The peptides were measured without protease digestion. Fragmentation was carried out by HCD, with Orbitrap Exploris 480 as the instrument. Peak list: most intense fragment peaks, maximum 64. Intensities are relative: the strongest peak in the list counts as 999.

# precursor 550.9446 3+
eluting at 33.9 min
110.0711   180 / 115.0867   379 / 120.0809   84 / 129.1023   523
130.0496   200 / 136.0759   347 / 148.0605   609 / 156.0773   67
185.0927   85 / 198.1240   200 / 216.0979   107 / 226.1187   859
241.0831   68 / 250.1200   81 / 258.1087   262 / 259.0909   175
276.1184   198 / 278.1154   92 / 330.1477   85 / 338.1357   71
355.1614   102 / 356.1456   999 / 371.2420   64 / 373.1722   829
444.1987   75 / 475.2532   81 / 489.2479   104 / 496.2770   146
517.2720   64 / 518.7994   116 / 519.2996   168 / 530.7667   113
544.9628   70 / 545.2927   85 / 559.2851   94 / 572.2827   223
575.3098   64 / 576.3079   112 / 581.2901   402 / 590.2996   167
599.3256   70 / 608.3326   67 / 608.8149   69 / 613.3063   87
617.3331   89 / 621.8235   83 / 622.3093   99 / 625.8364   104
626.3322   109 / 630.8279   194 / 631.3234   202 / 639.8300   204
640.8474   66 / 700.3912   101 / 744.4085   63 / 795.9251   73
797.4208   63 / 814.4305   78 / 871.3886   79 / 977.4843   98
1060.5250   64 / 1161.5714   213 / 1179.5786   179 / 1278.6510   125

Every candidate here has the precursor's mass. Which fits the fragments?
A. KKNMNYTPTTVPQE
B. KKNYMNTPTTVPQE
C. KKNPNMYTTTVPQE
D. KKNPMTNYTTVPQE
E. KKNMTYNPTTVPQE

Answer: D
In terms of matched b and y ions, the counts are 11 for A, 11 for B, 11 for C, 14 for D and 11 for E.

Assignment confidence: secure
Annotation: y1 at 148.06, y2 at 276.12, y3 at 373.17, b2++ at 129.10, b3 at 371.24, b5 at 599.33, b6 at 700.39, b7 at 814.43, b8 at 977.48, b8++ at 489.25, b10 at 1179.58, b10++ at 590.30, b11 at 1278.65, b11++ at 639.83, y1-H2O at 130.05, y2-H2O at 258.11, y2-NH3 at 259.09, y3-H2O at 355.16, y3-NH3 at 356.15, b9-H2O at 1060.53, b9-H2O++ at 530.77, b10-H2O at 1161.57, b10-H2O++ at 581.29, b11-H2O++ at 630.83, b11-NH3++ at 631.32, int PQ-CO at 198.12, int TN at 216.10, int PQ at 226.12, int NY-CO at 250.12, int NY at 278.12, int PMT at 330.15, immonium Y at 136.08